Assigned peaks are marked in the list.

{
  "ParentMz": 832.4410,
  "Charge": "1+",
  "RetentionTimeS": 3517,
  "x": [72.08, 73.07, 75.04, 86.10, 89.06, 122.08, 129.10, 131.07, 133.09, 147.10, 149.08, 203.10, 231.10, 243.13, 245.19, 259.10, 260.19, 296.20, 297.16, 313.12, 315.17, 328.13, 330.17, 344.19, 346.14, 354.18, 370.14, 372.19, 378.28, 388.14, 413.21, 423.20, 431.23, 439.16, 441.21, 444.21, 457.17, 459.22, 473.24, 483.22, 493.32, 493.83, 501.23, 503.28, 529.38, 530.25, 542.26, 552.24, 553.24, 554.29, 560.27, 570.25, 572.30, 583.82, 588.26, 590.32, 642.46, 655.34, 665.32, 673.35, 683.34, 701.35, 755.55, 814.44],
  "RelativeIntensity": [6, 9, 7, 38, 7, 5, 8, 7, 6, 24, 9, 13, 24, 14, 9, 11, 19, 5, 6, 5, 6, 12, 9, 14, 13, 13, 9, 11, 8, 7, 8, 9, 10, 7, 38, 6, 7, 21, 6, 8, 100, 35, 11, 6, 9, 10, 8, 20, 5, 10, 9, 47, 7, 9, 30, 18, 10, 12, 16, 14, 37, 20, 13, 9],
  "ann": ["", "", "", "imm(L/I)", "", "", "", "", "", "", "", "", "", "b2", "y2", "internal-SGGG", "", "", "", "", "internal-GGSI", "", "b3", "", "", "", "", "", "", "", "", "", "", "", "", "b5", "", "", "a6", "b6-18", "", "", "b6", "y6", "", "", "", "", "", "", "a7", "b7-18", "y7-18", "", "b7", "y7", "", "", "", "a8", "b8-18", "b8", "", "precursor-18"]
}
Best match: LESGGGSIL, probability 99%
Monoisotopic mass: 831.4338 Da | Matched intensity: 34% | Bond coverage: 6 of 8 | Protein match: SUN domain-containing protein 1 (SUN1, O94901) | Location: 618-626 | Order taken from the database: L1-E2

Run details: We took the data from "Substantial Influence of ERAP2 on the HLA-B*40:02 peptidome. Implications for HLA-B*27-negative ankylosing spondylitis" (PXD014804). The biological material was derived from Homo sapiens. Sample conditions: strain: HMy2.C1R transfected with HLA-B*40:02; material: B lymphoblastoid cells; extract: HLA class I-bound peptides (W6/32 immunoaffinity, acid elution). Digestion protocol: none (no protease). Spectra were recorded on Q Exactive using HCD fragmentation.